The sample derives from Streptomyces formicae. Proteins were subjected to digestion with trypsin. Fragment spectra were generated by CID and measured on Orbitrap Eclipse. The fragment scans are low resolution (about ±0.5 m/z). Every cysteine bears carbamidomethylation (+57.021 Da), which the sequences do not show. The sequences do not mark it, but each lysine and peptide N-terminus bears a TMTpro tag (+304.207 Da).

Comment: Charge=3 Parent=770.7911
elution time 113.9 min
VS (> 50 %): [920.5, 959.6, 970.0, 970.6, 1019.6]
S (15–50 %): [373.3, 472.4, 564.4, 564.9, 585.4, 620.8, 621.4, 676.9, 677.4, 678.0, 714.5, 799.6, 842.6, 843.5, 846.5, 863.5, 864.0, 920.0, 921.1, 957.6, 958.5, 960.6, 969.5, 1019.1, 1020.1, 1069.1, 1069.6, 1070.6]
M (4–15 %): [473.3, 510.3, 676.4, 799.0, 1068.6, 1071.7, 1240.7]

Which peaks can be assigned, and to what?
373.3 (y3+ +VVR); 472.4 (y4+ +V); 585.4 (y5+ +L); 714.5 (y6+ +E); 842.6 (y8+ +GA); 957.6 (y9+ +D); 676.4 (y13++); 846.5 (b5+); 959.6 (b6+ +L); 564.4 (b8++ +PA); 1240.7 (b9+ +L); 620.8 (b9++); 677.4 (b10++ +L); 799.0 (b13++ +DGA); 864.0 (b14++ +E); 920.0 (b15++ +L); 970.0 (b16++ +V); 1019.1 (b17++ +V); 1069.1 (b18++ +V); 473.3 (y4+ isotope); 843.5 (y8+ isotope); 958.5 (y9+ isotope); 960.6 (b6+ isotope)

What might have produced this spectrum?
  LDLAELPALLDGAELVVVR, 99%

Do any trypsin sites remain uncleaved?
No missed sites.